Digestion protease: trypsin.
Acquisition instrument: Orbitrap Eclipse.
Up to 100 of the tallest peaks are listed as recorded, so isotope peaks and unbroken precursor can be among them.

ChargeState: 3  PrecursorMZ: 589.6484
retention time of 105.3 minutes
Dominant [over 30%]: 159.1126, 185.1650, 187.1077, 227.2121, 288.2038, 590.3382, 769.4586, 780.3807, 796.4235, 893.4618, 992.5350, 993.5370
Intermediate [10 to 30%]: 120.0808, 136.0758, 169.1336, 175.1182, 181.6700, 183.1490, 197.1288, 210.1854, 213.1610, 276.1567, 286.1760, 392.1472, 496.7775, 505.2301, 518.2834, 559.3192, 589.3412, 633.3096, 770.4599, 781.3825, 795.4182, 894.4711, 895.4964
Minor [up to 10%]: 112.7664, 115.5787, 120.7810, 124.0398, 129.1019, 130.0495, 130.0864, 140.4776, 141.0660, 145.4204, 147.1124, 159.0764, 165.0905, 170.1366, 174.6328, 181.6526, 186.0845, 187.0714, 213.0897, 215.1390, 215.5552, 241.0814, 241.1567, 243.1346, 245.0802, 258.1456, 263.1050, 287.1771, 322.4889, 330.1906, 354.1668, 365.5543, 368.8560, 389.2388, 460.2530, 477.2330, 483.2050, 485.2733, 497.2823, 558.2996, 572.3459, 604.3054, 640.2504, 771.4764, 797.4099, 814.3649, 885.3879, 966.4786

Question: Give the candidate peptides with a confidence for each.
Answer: {"ELEEAGGQALPIVGDIR": 0.99}

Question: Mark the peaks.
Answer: 175.1182 -> y_1 | 215.1390 -> a_2 | 243.1346 -> b_2 | 288.2038 -> y_2 | 354.1668 -> b_3-H2O | 460.2530 -> y_4 | 483.2050 -> b_4-H2O | 559.3192 -> y_5 | 769.4586 -> y_7 | 770.4599 -> y_7 isotope | 814.3649 -> b_8 | 885.3879 -> b_9

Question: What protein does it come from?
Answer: Possible iron-regulated short-chain dehydrogenase/reductase (Rv3224, O05842), residues 55 to 71.

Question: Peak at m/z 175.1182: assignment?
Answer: m/z 175.1182 = y_1; the last residue (R), charge 1+.